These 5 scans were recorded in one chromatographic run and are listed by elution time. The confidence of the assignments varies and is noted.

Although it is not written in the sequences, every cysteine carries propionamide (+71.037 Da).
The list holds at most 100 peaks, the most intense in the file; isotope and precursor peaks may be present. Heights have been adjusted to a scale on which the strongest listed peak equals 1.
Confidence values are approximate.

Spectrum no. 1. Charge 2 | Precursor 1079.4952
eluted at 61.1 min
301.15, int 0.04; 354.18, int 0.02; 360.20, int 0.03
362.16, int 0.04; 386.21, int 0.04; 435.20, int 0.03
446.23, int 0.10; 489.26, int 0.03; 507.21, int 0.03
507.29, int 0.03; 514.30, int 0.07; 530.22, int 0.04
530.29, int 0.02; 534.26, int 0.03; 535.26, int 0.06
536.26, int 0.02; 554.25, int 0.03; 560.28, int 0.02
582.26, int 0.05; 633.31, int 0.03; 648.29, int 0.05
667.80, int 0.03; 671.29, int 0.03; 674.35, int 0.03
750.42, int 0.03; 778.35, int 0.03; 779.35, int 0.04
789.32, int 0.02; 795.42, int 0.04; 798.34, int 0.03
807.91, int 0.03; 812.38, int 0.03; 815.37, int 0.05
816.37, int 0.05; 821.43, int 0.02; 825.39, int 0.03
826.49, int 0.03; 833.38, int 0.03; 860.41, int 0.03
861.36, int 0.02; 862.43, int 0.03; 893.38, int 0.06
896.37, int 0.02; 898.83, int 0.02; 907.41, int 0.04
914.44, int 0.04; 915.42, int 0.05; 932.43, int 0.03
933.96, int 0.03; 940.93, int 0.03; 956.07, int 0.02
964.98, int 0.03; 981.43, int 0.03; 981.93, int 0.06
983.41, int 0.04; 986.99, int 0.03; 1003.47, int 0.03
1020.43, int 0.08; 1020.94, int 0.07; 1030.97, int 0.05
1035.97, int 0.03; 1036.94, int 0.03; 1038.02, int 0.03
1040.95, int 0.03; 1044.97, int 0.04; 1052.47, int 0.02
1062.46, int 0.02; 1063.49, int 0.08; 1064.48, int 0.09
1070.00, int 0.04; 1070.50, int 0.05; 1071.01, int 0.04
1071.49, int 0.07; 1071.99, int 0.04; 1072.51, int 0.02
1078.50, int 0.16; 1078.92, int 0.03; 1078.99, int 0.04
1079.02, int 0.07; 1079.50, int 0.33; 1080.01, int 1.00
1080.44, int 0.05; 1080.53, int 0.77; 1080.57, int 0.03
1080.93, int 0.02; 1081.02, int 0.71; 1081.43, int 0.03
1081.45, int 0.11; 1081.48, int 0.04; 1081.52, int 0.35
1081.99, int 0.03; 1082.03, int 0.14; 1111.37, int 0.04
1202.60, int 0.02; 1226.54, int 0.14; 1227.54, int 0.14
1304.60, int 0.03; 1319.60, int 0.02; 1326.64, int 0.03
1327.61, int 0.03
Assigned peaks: 446.23 = y4, 560.28 = y5, 778.35 = y7, 893.38 = y8, 1063.49 = y10, 1226.54 = y11, 534.26 = b5, 648.29 = b6, 833.38 = b8, 932.43 = b9, 815.37 = b8-H2O, 914.44 = b9-H2O, 915.42 = b9-NH3, 1079.50 = precursor(2+), 816.37 = b8-H2O+i, 1064.48 = y10+i, 1227.54 = y11+i
Leading candidate: ETFGVNNAVYGIDAM[+15.9949]NPSSR
Conf.: 0.99
Modifications: oxidation on M15 | Calculated monoisotopic mass: 2156.9797 Da | Precursor mass error: -1.8 ppm | Bond coverage: 9 of 19 | Measured neutral mass: 2156.976 Da

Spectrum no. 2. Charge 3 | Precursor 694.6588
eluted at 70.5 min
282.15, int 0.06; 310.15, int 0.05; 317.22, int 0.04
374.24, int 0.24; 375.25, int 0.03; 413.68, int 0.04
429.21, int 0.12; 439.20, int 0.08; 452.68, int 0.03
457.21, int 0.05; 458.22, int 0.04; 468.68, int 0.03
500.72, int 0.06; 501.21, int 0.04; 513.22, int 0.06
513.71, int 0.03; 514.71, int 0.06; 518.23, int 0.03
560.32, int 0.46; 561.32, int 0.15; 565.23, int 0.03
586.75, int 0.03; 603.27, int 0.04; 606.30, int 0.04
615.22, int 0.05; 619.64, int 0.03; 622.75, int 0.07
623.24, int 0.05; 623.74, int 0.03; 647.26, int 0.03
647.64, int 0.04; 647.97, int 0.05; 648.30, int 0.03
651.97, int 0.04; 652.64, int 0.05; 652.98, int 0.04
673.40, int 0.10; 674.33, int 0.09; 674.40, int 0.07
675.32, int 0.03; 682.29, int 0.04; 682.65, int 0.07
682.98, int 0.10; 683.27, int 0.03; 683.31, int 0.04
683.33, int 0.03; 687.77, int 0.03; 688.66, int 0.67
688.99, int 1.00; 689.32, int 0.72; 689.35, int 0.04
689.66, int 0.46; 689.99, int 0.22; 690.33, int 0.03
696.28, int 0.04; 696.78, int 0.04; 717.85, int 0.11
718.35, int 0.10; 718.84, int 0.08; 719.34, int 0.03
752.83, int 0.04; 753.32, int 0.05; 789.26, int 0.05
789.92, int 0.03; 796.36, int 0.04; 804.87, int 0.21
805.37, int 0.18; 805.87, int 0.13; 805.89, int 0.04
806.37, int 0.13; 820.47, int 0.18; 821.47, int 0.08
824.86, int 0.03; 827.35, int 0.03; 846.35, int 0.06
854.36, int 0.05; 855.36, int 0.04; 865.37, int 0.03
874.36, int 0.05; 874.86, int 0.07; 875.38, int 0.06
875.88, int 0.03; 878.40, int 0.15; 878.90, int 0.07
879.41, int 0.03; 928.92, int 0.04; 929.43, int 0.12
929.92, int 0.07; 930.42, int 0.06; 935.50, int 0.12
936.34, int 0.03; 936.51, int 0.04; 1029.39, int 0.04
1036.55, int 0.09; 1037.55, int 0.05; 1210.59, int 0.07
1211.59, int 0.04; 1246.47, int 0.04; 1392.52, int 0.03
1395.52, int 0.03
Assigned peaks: 317.22 = y3, 374.24 = y4, 560.32 = y5, 673.40 = y6, 820.47 = y7, 935.50 = y8, 1036.55 = y9, 1210.59 = y10, 674.33 = y11(2+), 717.85 = y12(2+), 804.87 = y13(2+), 878.40 = y14(2+), 928.92 = y15(2+), 651.97 = y16(3+), 796.36 = y13-NH3(2+), 457.21 = b4-NH3, 854.36 = b7-H2O, 1029.39 = b8-NH3, 514.71 = b8-H2O(2+), 565.23 = b9-H2O(2+), 622.75 = b10-H2O(2+), 1392.52 = b11-NH3, 696.28 = b11-H2O(2+), 752.83 = b12-H2O(2+), 753.32 = b12-NH3(2+), 846.35 = b13-NH3(2+), 874.36 = b14-H2O(2+), 874.86 = b14-NH3(2+), 688.66 = precursor-H2O(3+), 688.99 = precursor-NH3(3+), 375.25 = y4+i, 561.32 = y5+i, 674.40 = y6+i, 689.32 = precursor-NH3(3+)+i, 689.66 = precursor-NH3(3+)+2i, 689.99 = precursor-NH3(3+)+3i, 696.78 = b11-H2O(2+)+i, 718.35 = y12(2+)+i, 718.84 = y12(2+)+2i, 719.34 = y12(2+)+3i, 805.37 = y13(2+)+i, 805.87 = y13(2+)+2i, 806.37 = y13(2+)+3i, 821.47 = y7+i, 855.36 = b7-H2O+i, 878.90 = y14(2+)+i, 879.41 = y14(2+)+2i, 936.51 = y8+i, 1037.55 = y9+i, 1211.59 = y10+i
Leading candidate: QPTFCSHCTDFIWGIGK
Conf.: 0.99
Modifications: only the fixed ones | Calculated monoisotopic mass: 2080.9499 Da | Precursor mass error: +2.2 ppm | Bond coverage: 14 of 16 | Measured neutral mass: 2080.955 Da

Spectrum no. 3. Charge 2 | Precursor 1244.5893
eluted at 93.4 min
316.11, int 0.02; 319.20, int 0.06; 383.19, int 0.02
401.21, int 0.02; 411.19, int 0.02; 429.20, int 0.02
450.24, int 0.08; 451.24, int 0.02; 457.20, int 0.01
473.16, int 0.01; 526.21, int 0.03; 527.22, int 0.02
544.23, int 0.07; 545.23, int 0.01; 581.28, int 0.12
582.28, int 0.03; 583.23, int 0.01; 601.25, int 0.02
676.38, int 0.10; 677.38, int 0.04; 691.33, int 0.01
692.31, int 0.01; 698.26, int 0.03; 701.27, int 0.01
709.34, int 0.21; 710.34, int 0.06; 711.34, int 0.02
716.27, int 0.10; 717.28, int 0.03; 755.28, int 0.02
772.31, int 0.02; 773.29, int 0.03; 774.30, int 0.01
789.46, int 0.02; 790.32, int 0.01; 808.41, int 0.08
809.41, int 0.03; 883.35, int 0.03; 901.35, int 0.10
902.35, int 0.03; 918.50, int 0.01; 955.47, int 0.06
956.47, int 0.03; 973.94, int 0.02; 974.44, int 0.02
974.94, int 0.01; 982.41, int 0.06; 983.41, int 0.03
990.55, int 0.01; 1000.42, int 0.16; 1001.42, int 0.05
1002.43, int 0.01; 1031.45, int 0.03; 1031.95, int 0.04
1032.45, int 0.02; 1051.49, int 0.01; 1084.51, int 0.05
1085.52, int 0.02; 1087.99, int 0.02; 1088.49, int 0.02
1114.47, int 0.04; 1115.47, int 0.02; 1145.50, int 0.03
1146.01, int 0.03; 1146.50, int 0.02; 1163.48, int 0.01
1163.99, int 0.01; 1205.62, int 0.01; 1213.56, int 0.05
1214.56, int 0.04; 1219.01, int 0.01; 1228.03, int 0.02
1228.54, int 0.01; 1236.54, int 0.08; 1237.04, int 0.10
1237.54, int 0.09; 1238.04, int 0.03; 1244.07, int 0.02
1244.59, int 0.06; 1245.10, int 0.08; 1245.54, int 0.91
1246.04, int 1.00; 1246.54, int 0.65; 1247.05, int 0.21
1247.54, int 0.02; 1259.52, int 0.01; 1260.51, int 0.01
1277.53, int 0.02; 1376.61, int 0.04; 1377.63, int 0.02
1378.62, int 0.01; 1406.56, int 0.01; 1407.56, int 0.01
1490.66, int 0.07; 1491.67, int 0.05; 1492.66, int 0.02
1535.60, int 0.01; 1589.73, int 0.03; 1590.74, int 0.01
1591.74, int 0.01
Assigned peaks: 676.38 = y6, 789.46 = y7, 918.50 = y8, 1205.62 = y11, 1051.49 = b10, 1244.59 = precursor(2+), 677.38 = y6+i, 1245.10 = precursor(2+)+i
Leading candidate: LSYASAESLETMSEAELPLGFSR
Conf.: 0.90
Modifications: none | Calculated monoisotopic mass: 2487.1839 Da | Precursor mass error: -8.0 ppm | Bond coverage: 5 of 22 | Measured neutral mass: 2487.164 Da

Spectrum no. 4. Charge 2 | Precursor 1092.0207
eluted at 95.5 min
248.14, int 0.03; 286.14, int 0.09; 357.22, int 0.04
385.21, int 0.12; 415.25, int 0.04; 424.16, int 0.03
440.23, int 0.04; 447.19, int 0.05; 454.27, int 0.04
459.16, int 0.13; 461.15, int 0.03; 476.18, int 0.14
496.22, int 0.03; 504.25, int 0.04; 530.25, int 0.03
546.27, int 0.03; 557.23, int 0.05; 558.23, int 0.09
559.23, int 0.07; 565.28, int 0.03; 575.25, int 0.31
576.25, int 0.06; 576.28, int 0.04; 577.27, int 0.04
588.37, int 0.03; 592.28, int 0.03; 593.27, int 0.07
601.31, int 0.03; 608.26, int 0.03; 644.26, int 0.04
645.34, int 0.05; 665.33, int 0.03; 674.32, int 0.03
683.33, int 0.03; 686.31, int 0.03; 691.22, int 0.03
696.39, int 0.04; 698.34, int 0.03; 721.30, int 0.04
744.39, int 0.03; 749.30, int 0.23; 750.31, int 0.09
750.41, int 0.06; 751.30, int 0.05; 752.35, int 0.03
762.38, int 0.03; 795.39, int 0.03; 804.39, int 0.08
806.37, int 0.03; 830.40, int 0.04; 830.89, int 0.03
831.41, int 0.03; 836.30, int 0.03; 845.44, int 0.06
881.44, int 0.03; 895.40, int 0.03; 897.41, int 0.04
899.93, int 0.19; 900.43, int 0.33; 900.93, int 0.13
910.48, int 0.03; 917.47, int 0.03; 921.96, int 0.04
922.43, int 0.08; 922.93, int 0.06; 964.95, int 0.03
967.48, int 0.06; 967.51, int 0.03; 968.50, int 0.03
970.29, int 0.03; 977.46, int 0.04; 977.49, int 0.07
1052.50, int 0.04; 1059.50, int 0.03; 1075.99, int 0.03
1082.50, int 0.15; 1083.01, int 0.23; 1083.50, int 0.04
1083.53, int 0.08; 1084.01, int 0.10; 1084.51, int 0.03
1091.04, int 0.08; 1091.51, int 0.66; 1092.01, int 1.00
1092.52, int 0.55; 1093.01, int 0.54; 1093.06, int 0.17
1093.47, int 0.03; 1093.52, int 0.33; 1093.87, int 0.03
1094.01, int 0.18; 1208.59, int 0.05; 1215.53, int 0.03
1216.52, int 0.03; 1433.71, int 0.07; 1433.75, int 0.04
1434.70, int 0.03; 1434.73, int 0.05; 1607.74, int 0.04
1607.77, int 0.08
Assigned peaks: 895.40 = y8, 899.93 = y17(2+), 286.14 = b3, 385.21 = b4, 683.33 = b8, 830.40 = b9, 977.46 = b10, 546.27 = y10-H2O(2+), 665.33 = b8-H2O, 1083.01 = precursor-H2O(2+), 1083.53 = precursor-NH3(2+), 831.41 = b9+i, 900.43 = y17(2+)+i, 900.93 = y17(2+)+2i
Leading candidate: DAVVPSGGFFPTIGMLSCGEK
Conf.: 0.60
Measured neutral mass: 2182.027 Da
Likely also present: QEM[+15.9949]AVCPEQLSEFLDSLR (2+), giving 575.25 = b5, 749.30 = b6, 750.41 = y6, 1216.52 = b10, 1607.77 = y13

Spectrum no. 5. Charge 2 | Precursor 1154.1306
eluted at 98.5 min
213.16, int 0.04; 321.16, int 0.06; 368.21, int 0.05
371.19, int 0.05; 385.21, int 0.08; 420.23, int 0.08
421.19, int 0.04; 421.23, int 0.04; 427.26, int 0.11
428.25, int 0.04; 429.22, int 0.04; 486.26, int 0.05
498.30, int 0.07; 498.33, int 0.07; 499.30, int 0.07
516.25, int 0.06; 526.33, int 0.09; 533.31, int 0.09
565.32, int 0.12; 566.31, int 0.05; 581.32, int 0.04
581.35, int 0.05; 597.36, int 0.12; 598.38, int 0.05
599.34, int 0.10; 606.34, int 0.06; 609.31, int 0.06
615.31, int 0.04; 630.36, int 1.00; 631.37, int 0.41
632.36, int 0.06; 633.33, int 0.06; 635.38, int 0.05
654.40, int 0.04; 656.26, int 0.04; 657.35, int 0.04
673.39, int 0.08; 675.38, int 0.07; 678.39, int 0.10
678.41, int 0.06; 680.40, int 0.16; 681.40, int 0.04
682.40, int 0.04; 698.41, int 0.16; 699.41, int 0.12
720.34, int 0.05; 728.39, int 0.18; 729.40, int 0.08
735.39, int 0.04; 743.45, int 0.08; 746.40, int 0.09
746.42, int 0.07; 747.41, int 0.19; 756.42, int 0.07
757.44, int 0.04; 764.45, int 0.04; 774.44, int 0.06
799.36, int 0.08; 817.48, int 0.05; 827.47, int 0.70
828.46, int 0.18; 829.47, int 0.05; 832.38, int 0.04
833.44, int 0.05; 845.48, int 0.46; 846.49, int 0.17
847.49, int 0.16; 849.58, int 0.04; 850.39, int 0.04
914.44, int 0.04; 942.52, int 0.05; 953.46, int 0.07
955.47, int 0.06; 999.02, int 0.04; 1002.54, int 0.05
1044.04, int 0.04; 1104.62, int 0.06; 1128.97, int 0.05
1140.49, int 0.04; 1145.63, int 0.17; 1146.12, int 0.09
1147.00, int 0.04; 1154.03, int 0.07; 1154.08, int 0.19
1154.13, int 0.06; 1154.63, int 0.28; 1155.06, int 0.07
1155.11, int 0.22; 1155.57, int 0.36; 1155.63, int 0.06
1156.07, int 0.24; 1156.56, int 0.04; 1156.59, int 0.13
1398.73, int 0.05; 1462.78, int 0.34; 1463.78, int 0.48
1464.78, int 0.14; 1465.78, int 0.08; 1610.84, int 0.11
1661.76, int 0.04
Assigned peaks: 321.16 = y2, 420.23 = y3, 533.31 = y4, 630.36 = y5, 743.45 = y6, 1002.54 = y9, 1462.78 = y13, 213.16 = b2, 427.26 = b4, 526.33 = b5, 597.36 = b6, 698.41 = b7, 845.48 = b8, 942.52 = b9, 680.40 = b7-H2O, 827.47 = b8-H2O, 498.33 = a5, 817.48 = a8, 1145.63 = precursor-NH3(2+), 1154.13 = precursor(2+), 421.23 = y3+i, 631.37 = y5+i, 681.40 = b7-H2O+i, 699.41 = b7+i, 828.46 = b8-H2O+i, 829.47 = b8-H2O+2i, 846.49 = b8+i, 847.49 = b8+2i, 1146.12 = precursor-NH3(2+)+i, 1463.78 = y13+i, 1464.78 = y13+2i, 1465.78 = y13+3i
Leading candidate: VLVDVATFPVYTMGAIPIVCK
Conf.: 0.99
Modifications: only the fixed ones | Calculated monoisotopic mass: 2306.2418 Da | Precursor mass error: +2.1 ppm | Bond coverage: 13 of 20 | Measured neutral mass: 2306.247 Da

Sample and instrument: The biological source of the sample is Homo sapiens. Sample conditions: material: cerebral cortex; clinical group: chronic traumatic encephalopathy; extract: sarkosyl-insoluble fraction. Enzymatic digestion was performed using trypsin. Acquired on timsTOF Pro.